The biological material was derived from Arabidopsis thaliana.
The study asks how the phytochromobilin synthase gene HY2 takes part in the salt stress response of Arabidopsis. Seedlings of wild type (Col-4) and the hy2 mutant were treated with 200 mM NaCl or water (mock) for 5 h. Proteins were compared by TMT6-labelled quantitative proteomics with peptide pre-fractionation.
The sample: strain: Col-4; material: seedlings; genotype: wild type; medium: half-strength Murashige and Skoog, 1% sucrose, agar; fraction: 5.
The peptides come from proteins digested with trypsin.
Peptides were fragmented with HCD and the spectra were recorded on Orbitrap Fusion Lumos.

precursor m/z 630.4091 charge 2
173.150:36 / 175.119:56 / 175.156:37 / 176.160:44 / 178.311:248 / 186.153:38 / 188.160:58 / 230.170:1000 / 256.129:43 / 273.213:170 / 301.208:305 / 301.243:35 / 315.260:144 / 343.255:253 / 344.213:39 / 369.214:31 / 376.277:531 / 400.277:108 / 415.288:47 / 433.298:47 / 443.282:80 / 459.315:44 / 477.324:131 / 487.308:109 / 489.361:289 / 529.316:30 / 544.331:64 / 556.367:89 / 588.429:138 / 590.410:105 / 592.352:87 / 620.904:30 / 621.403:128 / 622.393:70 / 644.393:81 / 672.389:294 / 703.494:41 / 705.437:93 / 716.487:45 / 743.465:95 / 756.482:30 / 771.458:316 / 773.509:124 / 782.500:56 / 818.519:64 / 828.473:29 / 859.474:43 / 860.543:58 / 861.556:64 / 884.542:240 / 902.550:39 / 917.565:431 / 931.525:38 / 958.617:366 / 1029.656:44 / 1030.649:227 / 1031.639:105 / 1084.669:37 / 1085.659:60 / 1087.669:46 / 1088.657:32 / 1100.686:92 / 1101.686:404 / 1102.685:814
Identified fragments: y1+ 376.277, y2+ 489.361, y3+ 588.429, y4+ 716.487, y5+ 773.509, y6+ 860.543, y7+ 917.565, b1+ 343.255, b2+ 400.277, b3+ 487.308, b4+ 544.331, b5+ 672.389, b6+ 771.458, b7+ 884.542, y5-NH3+ 756.482, a1+ 315.260, a3+ 459.315, a5+ 644.393, a6+ 743.465, p-H2O++ 621.403, intact tag 230.170
Interpretation: [TMT6plex]-LGSGQVIK[TMT6plex]
Chance of being right: 0.99
Close rivals: -
Mods: a TMT 6/10/11-plex tag on the N-terminus and a TMT 6/10/11-plex tag on K8 | Mass error: +1.7 ppm | Measured neutral mass: 1258.804 Da | Stretches of unproven order: none
Likely also present: [TMT6plex]-APGTIITK[TMT6plex] (2+, m/z 629.91): y2+ 477.324, y3+ 590.410, y4+ 703.494, b6+ 782.500, y7+ 958.617